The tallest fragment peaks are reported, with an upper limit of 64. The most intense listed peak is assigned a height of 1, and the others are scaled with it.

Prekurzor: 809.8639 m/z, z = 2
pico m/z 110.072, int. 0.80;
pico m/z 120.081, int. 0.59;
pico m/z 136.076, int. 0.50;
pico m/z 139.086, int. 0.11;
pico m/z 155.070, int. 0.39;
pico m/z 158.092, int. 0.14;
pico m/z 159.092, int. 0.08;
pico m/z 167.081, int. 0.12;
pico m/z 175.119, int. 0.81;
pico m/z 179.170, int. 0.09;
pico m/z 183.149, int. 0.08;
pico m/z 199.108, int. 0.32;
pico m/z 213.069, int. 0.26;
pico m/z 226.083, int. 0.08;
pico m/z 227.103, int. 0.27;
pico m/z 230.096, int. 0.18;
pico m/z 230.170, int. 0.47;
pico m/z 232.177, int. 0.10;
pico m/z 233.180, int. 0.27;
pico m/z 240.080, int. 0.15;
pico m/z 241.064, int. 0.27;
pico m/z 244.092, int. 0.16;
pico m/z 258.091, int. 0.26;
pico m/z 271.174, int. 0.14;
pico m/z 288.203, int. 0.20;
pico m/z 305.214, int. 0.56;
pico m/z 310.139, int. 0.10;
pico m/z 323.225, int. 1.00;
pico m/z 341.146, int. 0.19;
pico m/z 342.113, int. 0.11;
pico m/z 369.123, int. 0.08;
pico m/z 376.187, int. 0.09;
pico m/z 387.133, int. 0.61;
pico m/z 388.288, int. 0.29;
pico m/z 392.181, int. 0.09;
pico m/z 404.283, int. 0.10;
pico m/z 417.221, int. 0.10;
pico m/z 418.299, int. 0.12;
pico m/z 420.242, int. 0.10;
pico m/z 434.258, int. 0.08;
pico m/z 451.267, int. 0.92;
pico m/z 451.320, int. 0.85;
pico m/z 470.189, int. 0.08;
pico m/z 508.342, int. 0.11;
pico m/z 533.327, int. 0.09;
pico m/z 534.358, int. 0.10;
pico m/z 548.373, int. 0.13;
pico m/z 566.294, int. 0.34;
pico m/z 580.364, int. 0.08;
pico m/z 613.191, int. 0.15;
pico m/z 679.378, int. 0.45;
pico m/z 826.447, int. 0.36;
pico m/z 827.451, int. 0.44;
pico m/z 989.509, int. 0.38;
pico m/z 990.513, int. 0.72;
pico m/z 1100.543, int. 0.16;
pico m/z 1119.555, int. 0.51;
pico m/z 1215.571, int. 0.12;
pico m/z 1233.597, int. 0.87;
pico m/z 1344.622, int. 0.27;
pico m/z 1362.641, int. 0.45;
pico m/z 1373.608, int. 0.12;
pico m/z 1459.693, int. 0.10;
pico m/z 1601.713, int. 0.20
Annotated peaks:
ion	m/z
y1	175.119
y2	288.203
y3	451.267
y4	566.294
y5	679.378
y6	826.447
y7	989.509
b2	258.091
b3	387.133
y1-17	158.092
y2-17	271.174
y8-18	1100.543
y9-17	1215.571
y10-17	1344.622
b2-18	240.080
b3-18	369.123
b5-17	613.191
a2	230.096
internal-PEN	341.146
internal-FLD	376.187
internal-LDY	392.181
internal-PENE	470.189
immonium F	120.081
immonium Y	136.076
Ranked matches: {"C(cam)PENEYFLDYIR": "secure, 99%"}
Precursor error: -0.1 ppm
Explained intensity: 39%
Cleavages seen: 9 of 11
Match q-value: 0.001
Species: Python bivittatus

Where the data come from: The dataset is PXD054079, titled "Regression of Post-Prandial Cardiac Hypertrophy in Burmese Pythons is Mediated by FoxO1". The material is from Python bivittatus. The study asks how post-prandial cardiac hypertrophy in Burmese pythons regresses during fasting after a meal. Python ventricular tissue from several feeding timepoints (2 pythons per timepoint, 2 preparations per ventricle) was profiled by TMT-based proteomics alongside transcriptomics, and FoxO1 function was tested in cultured cardiomyocytes treated with post-fed python plasma. Sample conditions: material: heart ventricle tissue; mixed: pooled feeding timepoints (TMT multiplex). Protease: trypsin. The instrument in this experiment was Q Exactive HF-X. Peaks come from MaxQuant's processed lists, in which most multiply charged fragments are given as 1+.